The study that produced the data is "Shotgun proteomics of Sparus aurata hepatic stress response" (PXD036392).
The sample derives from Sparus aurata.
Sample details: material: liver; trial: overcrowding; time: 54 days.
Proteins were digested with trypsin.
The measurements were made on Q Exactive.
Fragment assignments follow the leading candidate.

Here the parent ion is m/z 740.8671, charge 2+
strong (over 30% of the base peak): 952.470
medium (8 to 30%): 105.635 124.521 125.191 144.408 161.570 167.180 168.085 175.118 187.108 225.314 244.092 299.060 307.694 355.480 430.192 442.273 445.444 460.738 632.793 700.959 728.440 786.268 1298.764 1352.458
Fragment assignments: 175.118 (y1), 952.470 (y8), 187.108 (b2), 430.192 (b4)
Top candidate: SVNEVPVYTTESR
ID confidence: 0.90
Elemental formula: C63H101N17O24; Monoisotopic mass: 1479.7205 Da; Precursor error: -0.6 ppm; Backbone bonds with an ion: 4 of 12; Source protein: FinTRIM family, member 82 (ftr82, A0A671UBP6); Measured neutral mass: 1479.720 Da; Order taken from the database: S1-V2, N3-E4, P6-S12